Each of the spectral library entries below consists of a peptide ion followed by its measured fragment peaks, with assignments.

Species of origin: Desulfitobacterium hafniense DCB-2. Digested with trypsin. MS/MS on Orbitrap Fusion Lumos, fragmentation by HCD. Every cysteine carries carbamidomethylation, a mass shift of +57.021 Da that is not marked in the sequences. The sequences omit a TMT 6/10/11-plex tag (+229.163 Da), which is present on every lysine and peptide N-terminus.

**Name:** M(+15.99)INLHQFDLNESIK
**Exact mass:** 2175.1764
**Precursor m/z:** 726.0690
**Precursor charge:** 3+
110.072/100 <Imm-H>
230.171/43 <intact tag>
231.114/9
266.126/16 <internal-HQ>
313.209/9
372.283/22
373.153/10
376.278/71 <y1>
377.208/11 <b1>
381.747/16
391.164/9 <internal-QFD>
395.745/19
404.258/20
413.747/24
426.294/9 <b2-CH4SO>
427.744/19 <b5^2>
436.258/17
459.775/38
489.363/29 <y2>
491.774/24 <b6^2>
540.338/72 <b3-CH4SO>
576.396/59 <y3>
582.310/13
590.823/37
604.337/44 <b3>
622.823/18 <b8^2>
625.428/37
653.423/96 <b4-CH4SO>
687.429/12 <y4-H2O>
689.427/23 <a4>
705.439/31 <y4>
717.422/61 <b4>
762.488/16
790.483/29 <b5-CH4SO>
819.483/42 <y5>
830.452/9
854.482/14 <b5>
932.567/24 <y6>
1047.595/21 <y7>
1194.665/17 <y8>
$$$$
Match probability: 0.99

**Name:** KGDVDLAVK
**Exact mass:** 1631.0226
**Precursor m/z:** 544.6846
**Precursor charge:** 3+
173.150/6
221.161/8
222.158/7
230.172/34 <intact tag>
344.252/7
376.279/38 <y1>
380.245/76 <b3^2>
451.301/6
473.296/12
475.348/26 <y2>
487.294/100 <b5^2>
504.338/6
539.017/7
546.386/29 <y3>
579.355/28 <b7^2>
586.381/7
604.365/8
605.363/9
628.890/6 <b8^2>
629.391/8 <b8^2 isotope>
659.471/30 <y4>
702.444/8
714.440/5
730.458/6
737.465/13
737.966/34
739.466/87
759.483/8 <b3>
774.498/9 <y5>
818.462/9
819.461/12
873.568/14 <y6>
973.580/16 <b5>
1086.665/6 <b6>
1157.702/7 <b7>
1158.705/7 <b7 isotope>
1316.793/5
1321.807/8
1322.810/9
1324.805/8
$$$$
Match probability: 0.99

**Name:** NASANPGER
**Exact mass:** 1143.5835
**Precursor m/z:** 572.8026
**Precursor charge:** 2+
116.071/10
155.082/10 <internal-PG>
158.093/13 <y1-NH3>
175.120/56 <y1>
178.250/15
178.256/10
230.171/36 <intact tag>
284.125/14 <internal-PGE>
287.136/6 <y2-NH3>
316.219/8 <a1>
344.158/7 <y3-NH3>
344.215/29 <b1>
376.278/29
387.257/11 <a2>
398.204/7
412.710/6
415.252/20 <b2>
424.184/6
441.211/48 <y4-NH3>
458.238/31 <y4>
475.347/15
502.285/23 <b3>
545.327/8
555.254/12 <y5-NH3>
564.288/11 <precursor-NH3^2>
642.344/8
643.318/6 <y6>
659.371/13 <a5>
670.339/5 <b5-NH3>
687.365/76 <b5>
730.350/16 <y7>
801.388/19 <y8>
841.439/9 <b7>
915.430/22
942.488/8 <a8>
970.484/11 <b8>
972.452/15
986.468/28
989.478/98
990.476/100
$$$$
Match probability: 0.99

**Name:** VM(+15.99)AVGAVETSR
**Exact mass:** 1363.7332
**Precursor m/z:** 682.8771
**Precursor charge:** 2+
158.093/8 <y1-NH3>
175.119/17 <y1>
178.250/15
178.257/5
230.171/63 <intact tag>
245.125/9 <y2-NH3>
262.152/8 <y2>
301.245/66 <a1>
329.240/20 <b1>
346.174/9 <y3-NH3>
363.200/14 <y3>
382.210/5
412.277/10 <b2-CH4SO>
483.315/11 <b3-CH4SO>
582.383/8 <b4-CH4SO>
629.854/6
639.405/14 <b5-CH4SO>
641.871/5
650.877/100 <precursor-CH4SO^2>
675.366/4
703.402/5 <b5>
710.442/21 <b6-CH4SO>
719.371/11 <y7>
774.440/8 <b6>
787.397/4
809.511/10 <b7-CH4SO>
816.423/5
818.439/9 <y8>
887.461/11
889.476/18 <y9>
915.455/7
938.553/9 <b8-CH4SO>
945.490/5
972.513/38 <y10-CH4SO>
1071.582/11
1125.595/5
1142.619/37
1143.619/42
1145.627/13
1146.628/19
$$$$
Match probability: 0.99

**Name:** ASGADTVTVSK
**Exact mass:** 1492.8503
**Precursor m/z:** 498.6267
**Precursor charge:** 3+
136.076/3
155.119/2
171.077/2
173.129/25 <internal-TV-CO>
183.114/4 <internal-TV-H2O>
199.072/4
201.124/7 <internal-TV>
230.171/19 <intact tag>
273.214/3 <a1>
284.162/3
301.209/6 <b1>
343.689/4
357.687/3
366.692/3
376.278/25 <y1>
388.242/5 <b2>
393.224/4
444.304/2
445.263/13 <b3>
463.310/100 <y2>
466.751/2
488.306/6 <a4>
516.301/23 <b4>
533.328/2
559.343/3
562.379/28 <y3>
578.338/2
631.328/88 <b5>
645.417/2 <y4-H2O>
663.427/42 <y4>
688.350/9
688.388/2
704.381/9 <a6>
714.365/30 <b6-H2O>
732.376/58 <b6>
803.450/4 <a7>
813.434/2 <b7-H2O>
831.445/8 <b7>
914.482/16 <b8-H2O>
932.492/3 <b8>
$$$$
Match probability: 0.99

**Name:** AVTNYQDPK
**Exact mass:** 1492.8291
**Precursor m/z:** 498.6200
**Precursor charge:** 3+
101.072/3 <Imm-Q>
119.050/2
136.077/56 <Imm-Y>
147.045/2
181.062/2
181.099/3
198.089/3 <internal-TN-H2O>
216.100/2 <internal-TN>
226.084/2
227.068/4
230.172/18 <intact tag>
233.094/4
237.170/21 <y2^2>
242.162/4
244.095/4 <internal-QD>
261.089/2
273.215/5 <a1>
277.165/4
292.132/2 <internal-YQ>
301.210/20 <b1>
334.143/6
358.206/2
372.284/7 <a2>
376.279/34 <y1>
400.280/37 <b2>
457.302/4
472.331/2
473.333/100 <y2>
483.318/9 <b3-H2O>
501.329/23 <b3>
518.355/2
570.351/3 <y3-H2O>
571.347/3
587.377/9 <a4>
588.362/7 <y3>
597.362/6 <b4-H2O>
615.372/52 <b4>
699.395/3 <y4-NH3>
750.442/5 <a5>
778.438/6 <b5>
$$$$
Match probability: 0.99